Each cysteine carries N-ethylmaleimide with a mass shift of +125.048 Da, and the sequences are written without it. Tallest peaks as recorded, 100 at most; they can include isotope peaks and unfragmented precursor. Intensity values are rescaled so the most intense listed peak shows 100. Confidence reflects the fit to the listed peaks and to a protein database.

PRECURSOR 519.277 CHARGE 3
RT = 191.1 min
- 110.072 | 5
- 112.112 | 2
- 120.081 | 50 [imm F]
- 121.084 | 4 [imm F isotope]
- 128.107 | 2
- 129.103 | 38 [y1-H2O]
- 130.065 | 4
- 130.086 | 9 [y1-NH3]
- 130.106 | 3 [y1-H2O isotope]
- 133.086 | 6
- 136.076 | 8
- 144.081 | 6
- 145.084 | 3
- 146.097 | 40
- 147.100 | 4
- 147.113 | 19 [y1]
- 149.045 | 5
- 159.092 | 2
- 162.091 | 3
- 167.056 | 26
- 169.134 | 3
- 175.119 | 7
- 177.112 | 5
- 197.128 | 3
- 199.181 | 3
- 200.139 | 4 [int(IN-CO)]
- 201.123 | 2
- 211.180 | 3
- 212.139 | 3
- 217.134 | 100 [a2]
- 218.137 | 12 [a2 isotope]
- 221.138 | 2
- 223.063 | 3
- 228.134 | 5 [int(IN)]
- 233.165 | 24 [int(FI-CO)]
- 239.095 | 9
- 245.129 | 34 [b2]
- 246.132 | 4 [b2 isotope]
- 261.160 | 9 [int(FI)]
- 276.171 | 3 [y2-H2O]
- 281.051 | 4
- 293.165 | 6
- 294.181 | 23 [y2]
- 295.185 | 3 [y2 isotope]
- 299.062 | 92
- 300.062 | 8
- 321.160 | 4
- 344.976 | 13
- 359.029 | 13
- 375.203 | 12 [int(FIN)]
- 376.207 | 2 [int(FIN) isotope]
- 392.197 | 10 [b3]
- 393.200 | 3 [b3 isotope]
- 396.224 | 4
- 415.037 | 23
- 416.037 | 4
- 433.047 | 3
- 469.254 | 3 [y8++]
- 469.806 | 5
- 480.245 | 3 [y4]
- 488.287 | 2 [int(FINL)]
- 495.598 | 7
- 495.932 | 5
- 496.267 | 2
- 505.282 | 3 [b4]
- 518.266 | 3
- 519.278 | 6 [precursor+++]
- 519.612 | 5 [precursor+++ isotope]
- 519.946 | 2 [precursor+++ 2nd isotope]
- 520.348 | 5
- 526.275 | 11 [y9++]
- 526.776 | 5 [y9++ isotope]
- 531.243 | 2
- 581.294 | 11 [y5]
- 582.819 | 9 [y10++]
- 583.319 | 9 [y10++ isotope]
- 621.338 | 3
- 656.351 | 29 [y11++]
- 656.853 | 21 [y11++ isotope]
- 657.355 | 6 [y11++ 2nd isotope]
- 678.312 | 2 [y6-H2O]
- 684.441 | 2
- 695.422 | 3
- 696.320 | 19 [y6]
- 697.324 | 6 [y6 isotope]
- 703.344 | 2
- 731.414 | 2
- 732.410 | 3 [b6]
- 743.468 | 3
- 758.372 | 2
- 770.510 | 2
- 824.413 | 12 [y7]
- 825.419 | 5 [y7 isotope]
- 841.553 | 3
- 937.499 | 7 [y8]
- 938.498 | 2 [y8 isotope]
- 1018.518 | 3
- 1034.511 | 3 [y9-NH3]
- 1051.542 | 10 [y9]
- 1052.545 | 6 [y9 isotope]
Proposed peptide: (+26)-AFFINLKDTGEFK
Estimated confidence: 85%
Other possibilities: anything else 15%
Modifications: an acetaldehyde adduct on the N-terminus; Monoisotopic mass: 1554.8082 Da; Matched intensity: 59%; Bond coverage: 10 of 12; Measured neutral mass: 1554.809 Da

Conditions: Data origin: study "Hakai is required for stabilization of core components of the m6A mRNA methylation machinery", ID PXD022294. Sample from Drosophila melanogaster. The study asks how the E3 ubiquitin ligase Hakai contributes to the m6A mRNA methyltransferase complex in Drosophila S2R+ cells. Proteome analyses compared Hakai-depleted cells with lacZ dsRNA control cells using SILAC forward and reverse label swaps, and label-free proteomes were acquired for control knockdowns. Conditions of this sample: strain: S2R+; material: cells; genotype: control knockdown (lacZ dsRNA). The proteins had been digested by trypsin. Spectra were acquired by HCD fragmentation; the instrument was Q Exactive Plus.